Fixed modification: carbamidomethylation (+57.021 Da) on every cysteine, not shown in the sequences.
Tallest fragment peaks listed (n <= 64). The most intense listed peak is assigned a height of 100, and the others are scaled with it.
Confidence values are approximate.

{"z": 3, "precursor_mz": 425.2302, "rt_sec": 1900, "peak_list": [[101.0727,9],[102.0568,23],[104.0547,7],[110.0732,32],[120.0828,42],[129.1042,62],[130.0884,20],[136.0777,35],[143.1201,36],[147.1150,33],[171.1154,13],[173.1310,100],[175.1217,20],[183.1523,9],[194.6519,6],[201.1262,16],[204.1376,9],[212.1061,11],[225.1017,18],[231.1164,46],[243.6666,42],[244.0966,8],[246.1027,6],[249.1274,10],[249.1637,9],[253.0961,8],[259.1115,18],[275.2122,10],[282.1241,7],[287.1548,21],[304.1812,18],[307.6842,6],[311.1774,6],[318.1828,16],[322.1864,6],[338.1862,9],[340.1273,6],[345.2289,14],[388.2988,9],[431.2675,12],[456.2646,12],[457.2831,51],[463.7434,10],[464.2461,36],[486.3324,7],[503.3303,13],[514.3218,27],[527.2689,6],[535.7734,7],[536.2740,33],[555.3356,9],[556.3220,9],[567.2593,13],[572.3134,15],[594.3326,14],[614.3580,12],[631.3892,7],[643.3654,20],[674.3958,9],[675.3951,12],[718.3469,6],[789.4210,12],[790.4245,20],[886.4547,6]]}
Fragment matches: 147.1150 (y1), 204.1376 (y2), 318.1828 (y3), 431.2675 (y4), 594.3326 (y5), 567.2593 (b5), 535.7734 (b9^2), 129.1042 (y1-H2O), 130.0884 (y1-NH3), 527.2689 (b9-NH3^2), 102.0568 (Imm-E), 110.0732 (Imm-H), 136.0777 (Imm-Y)
Suggested sequence: VSHNELYINGK, probability 99%
Modifications: none | Molecular formula: C56H88N16O18 | Theoretical neutral mass: 1272.6463 Da | Mass error: +17.7 ppm | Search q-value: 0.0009 | Protein's organism: Brochothrix thermosphacta | Neutral mass: 1272.669 Da | Order not shown by the fragments: V1-E5

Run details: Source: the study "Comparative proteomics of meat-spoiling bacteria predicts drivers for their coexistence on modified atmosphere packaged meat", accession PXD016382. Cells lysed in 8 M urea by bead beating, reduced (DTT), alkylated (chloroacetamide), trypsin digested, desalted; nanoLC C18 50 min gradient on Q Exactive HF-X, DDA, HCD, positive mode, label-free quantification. The sample: material: bacterial cells; medium: meat simulation medium; time: exponential growth phase. Enzyme: trypsin. Spectra were acquired by HCD fragmentation; the instrument was Q Exactive HF-X.